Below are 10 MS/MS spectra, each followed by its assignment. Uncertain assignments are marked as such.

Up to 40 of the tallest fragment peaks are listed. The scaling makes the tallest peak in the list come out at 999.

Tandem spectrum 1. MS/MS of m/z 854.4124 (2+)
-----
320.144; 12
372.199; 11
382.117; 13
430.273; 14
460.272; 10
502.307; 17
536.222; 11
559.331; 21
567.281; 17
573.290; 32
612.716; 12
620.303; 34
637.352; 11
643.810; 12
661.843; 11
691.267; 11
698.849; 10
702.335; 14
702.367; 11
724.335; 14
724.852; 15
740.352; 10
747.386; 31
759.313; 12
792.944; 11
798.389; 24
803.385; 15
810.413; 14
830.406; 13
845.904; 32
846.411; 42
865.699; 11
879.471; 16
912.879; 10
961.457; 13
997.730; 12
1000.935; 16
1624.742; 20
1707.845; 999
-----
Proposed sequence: TKEVDEQMMNIQNK [probable, 85%]; other [outside chance, 15%]
PTMs: none
Backbone bonds with an ion: 4 of 13
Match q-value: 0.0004
Measured neutral mass: 1706.810 Da
Residues whose order the peaks leave open: T1-D5, Q7-M8, M9-Q12, N13-K14
Peak annotations:
  573.29 b5
  702.34 b6
  724.34 b12 2+
  747.39 y6
  845.90 precursor-NH3 2+
  846.41 precursor-NH3 2+ isotope

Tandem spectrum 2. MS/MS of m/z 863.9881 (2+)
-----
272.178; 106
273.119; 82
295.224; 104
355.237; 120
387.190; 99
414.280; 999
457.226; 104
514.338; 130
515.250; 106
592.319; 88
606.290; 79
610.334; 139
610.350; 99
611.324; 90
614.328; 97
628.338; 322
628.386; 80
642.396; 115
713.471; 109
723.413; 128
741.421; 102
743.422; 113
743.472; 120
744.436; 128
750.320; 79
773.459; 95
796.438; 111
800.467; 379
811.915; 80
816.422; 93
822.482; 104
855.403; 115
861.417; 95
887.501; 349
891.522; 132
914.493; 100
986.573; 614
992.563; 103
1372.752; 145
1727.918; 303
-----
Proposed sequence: GAIIGDTIVSGTEVPIK[Carbamidomethyl] [outside chance, 35%]; other [favoured, 65%]
Measured neutral mass: 1725.962 Da
Peak annotations:
  355.24 b4
  387.19 int. IGDT
  414.28 y3
  610.33 b7-H2O
  628.34 b7
  642.40 y5
  723.41 b8-H2O
  741.42 b8
  743.42 y6
  800.47 y7
  822.48 b9-H2O
  887.50 y8
  986.57 y9
  1372.75 y13

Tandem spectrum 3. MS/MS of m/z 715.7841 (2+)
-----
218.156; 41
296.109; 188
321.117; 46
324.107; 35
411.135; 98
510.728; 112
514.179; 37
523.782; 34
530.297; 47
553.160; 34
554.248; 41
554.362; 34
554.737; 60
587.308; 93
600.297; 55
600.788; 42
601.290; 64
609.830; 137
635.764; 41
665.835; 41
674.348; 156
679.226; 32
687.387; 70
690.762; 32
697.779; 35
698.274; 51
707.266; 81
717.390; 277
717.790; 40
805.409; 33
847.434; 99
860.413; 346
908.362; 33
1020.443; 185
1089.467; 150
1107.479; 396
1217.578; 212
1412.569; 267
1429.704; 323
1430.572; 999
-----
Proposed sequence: C[Carbamidomethyl]YSC[Carbamidomethyl]GESGHFAR [secure, 99%]
PTMs: carbamidomethylation on C1 and carbamidomethylation on C4
Backbone bonds with an ion: 7 of 11
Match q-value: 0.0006
Measured neutral mass: 1429.554 Da
Residues whose order the peaks leave open: G5-E6, H9-R12
Peak annotations:
  296.11 a2
  324.11 b2
  411.14 b3
  510.73 y9 2+
  530.30 y4
  553.16 b4-H2O
  554.25 y10 2+
  587.31 y5
  635.76 y11 2+
  674.35 y6
  707.27 precursor-NH3 2+
  860.41 y8
  1020.44 y9
  1089.47 y10-H2O
  1107.48 y10
  1430.57 precursor

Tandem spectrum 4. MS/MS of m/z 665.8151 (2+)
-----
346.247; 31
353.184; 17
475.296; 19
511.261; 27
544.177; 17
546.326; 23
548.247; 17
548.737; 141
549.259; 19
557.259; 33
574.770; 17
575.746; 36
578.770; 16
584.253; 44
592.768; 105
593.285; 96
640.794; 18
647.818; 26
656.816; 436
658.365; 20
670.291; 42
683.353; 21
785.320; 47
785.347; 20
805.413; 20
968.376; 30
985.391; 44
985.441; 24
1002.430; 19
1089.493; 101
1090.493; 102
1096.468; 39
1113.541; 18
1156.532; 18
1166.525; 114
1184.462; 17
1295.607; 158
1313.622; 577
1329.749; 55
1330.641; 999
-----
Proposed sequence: QIGAYDDAEKAK, carrying a sodium ion in place of a proton (+21.982 Da) at an undetermined site [probable, 90%]
Measured neutral mass: 1329.616 Da
Peak annotations:
  346.25 y3
  353.18 b4-NH3
  475.30 y4
  546.33 y5
  548.25 b10-H2O 2+
  548.74 b10-NH3 2+
  557.26 b10 2+
  584.25 b11-NH3 2+
  592.77 b11 2+
  593.29 y11-NH3 2+
  656.82 precursor-H2O 2+
  670.29 b6
  785.32 b7
  968.38 b9-NH3
  985.39 b9
  1089.49 y10
  1090.49 y10 isotope
  1096.47 b10-NH3
  1166.53 b11-H2O
  1330.64 precursor

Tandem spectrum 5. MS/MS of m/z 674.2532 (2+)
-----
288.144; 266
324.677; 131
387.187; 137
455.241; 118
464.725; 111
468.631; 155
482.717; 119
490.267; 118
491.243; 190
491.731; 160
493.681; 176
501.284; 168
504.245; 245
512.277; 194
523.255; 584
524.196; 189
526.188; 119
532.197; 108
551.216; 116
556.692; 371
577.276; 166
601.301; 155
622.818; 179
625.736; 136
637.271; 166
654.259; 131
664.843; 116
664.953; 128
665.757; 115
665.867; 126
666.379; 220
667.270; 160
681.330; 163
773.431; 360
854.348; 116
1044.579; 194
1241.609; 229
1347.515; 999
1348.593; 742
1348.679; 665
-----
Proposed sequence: VHC[Carbamidomethyl]HC[Carbamidomethyl]YGDYH [uncertain, 45%]; other [uncertain, 55%]
Measured neutral mass: 1346.492 Da
Peak annotations:
  654.26 y5

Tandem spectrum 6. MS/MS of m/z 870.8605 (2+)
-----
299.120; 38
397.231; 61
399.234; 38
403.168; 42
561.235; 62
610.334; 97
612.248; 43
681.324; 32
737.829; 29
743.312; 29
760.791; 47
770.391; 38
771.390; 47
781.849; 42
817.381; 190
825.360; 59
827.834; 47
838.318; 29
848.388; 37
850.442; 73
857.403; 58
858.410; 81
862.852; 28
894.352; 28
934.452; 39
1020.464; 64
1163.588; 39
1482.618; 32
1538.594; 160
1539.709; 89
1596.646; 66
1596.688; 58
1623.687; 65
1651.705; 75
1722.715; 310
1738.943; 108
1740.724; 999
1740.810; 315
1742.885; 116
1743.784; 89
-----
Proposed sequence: SGGGGSGTC[Carbamidomethyl]YSC[Carbamidomethyl]GGVGHIA [probable, 90%]
PTMs: carbamidomethylation on C9 and carbamidomethylation on C12
Backbone bonds with an ion: 8 of 18
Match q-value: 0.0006
Measured neutral mass: 1739.706 Da
Residues whose order the peaks leave open: S1-G2, G5-S6, G7-T8, S11-C12, G13-H17, I18-A19
Peak annotations:
  403.17 b6
  561.24 b8
  610.33 y7
  760.79 b17-H2O 2+
  857.40 y9
  1020.46 y10
  1482.62 y15
  1538.59 b17
  1596.65 y17
  1740.72 precursor

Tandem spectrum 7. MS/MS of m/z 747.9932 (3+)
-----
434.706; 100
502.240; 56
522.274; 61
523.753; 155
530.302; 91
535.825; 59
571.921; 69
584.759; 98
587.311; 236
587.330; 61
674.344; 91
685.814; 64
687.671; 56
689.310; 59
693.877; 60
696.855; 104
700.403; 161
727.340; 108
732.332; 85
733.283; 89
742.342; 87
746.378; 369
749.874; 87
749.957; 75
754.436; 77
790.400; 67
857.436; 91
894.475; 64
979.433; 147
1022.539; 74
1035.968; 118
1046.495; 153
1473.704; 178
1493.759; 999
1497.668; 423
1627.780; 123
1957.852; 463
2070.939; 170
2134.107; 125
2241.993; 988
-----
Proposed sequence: [Carbamidomethyl]-GGIEDSKC[Carbamidomethyl]YEC[Carbamidomethyl]GELGHFAR [outside chance, 35%]; other [favoured, 65%]
Measured neutral mass: 2240.958 Da
Peak annotations:
  523.75 y9 2+
  587.31 y5
  700.40 y6
  727.34 b7-NH3
  742.34 precursor-NH3 3+
  979.43 y16 2+
  1035.97 y17 2+
  1046.50 y9
  1957.85 y16
  2070.94 y17
  2241.99 precursor

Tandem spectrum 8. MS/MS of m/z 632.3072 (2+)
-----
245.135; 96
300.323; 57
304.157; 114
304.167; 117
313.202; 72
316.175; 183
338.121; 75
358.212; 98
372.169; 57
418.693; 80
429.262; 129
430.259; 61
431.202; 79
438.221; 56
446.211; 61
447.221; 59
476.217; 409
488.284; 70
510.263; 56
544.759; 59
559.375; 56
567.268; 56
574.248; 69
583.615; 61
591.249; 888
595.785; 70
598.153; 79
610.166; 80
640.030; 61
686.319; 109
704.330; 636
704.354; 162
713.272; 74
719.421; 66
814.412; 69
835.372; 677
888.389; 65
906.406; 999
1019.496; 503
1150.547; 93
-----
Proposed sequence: LMIAMLN[Deamidated]GDER [secure, 99%]
PTMs: deamidation on N7
Backbone bonds with an ion: 8 of 10
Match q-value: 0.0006
Measured neutral mass: 1262.600 Da
Residues whose order the peaks leave open: G8-D9, E10-R11
Peak annotations:
  245.14 b2
  304.17 y2
  316.18 int. MIA
  429.26 b4
  431.20 int. AMLN[Deamidated]
  476.22 y4
  567.27 y10-NH3 2+
  591.25 y5
  686.32 y6-H2O
  704.33 y6
  835.37 y7
  888.39 y8-H2O
  906.41 y8
  1019.50 y9
  1150.55 y10

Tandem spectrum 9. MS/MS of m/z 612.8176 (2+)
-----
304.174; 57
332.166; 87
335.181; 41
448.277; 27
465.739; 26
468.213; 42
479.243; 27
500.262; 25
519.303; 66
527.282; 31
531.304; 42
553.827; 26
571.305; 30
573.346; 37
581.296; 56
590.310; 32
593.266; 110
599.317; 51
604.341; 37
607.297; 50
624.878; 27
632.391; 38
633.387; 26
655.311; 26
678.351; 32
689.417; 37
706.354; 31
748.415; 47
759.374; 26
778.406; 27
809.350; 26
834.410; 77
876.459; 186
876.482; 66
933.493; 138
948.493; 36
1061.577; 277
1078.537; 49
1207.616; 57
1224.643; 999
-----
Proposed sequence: YK[Carbamidomethyl]EDIQLMK [favoured, 70%]; other [outside chance, 30%]
Measured neutral mass: 1223.621 Da
Peak annotations:
  332.17 b2-NH3
  465.74 b7-NH3 2+
  519.30 y4
  531.30 y8 2+
  593.27 b4
  632.39 y5
  678.35 a5
  706.35 b5
  834.41 b6
  876.46 y7
  1061.58 y8
  1078.54 b8
  1224.64 precursor

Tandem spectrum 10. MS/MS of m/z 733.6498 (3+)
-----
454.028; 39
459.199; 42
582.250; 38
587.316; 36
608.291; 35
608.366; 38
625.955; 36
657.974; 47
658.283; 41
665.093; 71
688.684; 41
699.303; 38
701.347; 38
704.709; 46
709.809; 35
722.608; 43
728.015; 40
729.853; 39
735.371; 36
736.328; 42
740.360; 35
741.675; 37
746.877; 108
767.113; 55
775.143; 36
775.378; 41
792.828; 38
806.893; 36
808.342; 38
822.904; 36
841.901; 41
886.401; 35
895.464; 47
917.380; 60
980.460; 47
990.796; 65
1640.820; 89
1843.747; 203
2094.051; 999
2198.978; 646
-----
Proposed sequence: none found
Measured neutral mass: 2197.928 Da

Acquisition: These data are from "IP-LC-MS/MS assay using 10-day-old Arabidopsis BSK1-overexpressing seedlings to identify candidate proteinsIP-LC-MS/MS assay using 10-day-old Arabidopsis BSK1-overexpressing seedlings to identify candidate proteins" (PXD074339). The sample under study is from Arabidopsis thaliana. The study seeks proteins that interact with the kinase BSK1 in Arabidopsis. Conditions of this sample: material: seedlings; time: 10 days; extract: anti-GFP immunoprecipitation. Enzymatic digestion was performed using trypsin. Acquired on timsTOF Pro with CID.